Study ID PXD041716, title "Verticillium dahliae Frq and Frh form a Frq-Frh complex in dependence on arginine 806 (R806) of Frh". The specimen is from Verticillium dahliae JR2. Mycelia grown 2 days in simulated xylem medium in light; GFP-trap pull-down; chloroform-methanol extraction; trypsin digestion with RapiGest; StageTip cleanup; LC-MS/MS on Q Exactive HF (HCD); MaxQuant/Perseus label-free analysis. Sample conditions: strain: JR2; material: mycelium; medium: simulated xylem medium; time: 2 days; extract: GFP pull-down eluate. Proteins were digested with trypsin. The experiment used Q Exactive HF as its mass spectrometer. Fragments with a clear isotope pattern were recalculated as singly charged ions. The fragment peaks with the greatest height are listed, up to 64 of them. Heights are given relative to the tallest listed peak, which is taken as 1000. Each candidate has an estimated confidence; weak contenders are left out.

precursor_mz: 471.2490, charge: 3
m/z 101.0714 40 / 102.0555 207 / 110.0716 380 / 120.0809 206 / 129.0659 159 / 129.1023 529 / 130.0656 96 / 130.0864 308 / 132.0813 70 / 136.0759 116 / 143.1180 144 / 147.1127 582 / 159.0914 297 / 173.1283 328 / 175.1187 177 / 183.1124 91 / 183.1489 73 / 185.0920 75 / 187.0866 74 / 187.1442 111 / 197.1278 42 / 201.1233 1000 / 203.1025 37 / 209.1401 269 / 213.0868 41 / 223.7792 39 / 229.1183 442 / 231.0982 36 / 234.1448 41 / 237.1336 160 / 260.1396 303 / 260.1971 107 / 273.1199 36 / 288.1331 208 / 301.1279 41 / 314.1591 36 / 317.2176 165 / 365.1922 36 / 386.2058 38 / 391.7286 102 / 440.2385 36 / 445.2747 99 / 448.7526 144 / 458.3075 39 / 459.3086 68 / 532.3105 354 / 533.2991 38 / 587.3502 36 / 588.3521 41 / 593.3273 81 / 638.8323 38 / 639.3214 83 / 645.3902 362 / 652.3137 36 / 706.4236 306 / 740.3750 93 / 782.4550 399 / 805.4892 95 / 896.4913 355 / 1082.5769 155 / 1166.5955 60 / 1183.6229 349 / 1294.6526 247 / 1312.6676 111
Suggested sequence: VETWNHLSQGLK [high]
Modified residues: none
Precursor error: -0.3 ppm
Share of listed intensity explained: 70%
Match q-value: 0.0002
Neutral mass: 1410.725 Da
Residues the ladder does not order: none
Fragment ions: y(1)+ at 147.1127, y(2)+ at 260.1971, y(3)+ at 317.2176, y(4)+ at 445.2747, y(5)+ at 532.3105, y(6)+ at 645.3902, y(7)+ at 782.4550, y(7)++ at 391.7286, y(8)+ at 896.4913, y(8)++ at 448.7526, y(9)+ at 1082.5769, y(10)+ at 1183.6229, y(11)+ at 1312.6676, b(2)+ at 229.1183, y(1)-H2O+ at 129.1023, y(1)-NH3+ at 130.0864, y(8)-NH3++ at 440.2385, y(10)-NH3+ at 1166.5955, y(11)-H2O+ at 1294.6526, a(2)+ at 201.1233, internal ET-CO at 203.1025, internal ET-H2O at 213.0868, internal ET at 231.0982, internal TW-CO at 260.1396, internal SQG at 273.1199, internal TW at 288.1331, internal WN at 301.1279, internal NHL at 365.1922, internal LSQG at 386.2058, immonium Q at 101.0714, immonium E at 102.0555, immonium H at 110.0716, immonium W at 159.0914